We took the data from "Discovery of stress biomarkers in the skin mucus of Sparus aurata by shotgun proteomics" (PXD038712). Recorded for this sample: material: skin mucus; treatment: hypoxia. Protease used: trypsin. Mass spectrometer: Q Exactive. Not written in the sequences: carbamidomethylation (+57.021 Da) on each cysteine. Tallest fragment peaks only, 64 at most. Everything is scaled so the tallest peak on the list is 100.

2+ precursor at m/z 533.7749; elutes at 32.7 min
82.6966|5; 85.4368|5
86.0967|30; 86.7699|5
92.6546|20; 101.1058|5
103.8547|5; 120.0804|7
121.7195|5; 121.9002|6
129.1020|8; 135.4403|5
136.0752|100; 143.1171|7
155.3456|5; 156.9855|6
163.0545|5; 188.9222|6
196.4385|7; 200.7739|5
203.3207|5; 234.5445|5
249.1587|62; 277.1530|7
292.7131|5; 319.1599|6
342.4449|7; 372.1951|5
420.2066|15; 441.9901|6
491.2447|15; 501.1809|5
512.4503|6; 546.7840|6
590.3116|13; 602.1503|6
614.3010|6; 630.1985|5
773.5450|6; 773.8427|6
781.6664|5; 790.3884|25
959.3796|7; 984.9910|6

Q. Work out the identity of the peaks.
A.
y3+: 319.16
y4+: 420.21
y5+: 491.24
y6+: 590.31
y8+: 790.39
b2+: 277.15
y1-H2O+: 129.10
a2+: 249.16
imm(L/I): 86.10
imm(K): 101.11
imm(Y): 136.08

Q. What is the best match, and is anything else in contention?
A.
#1 YLAEVATGDK (0.99)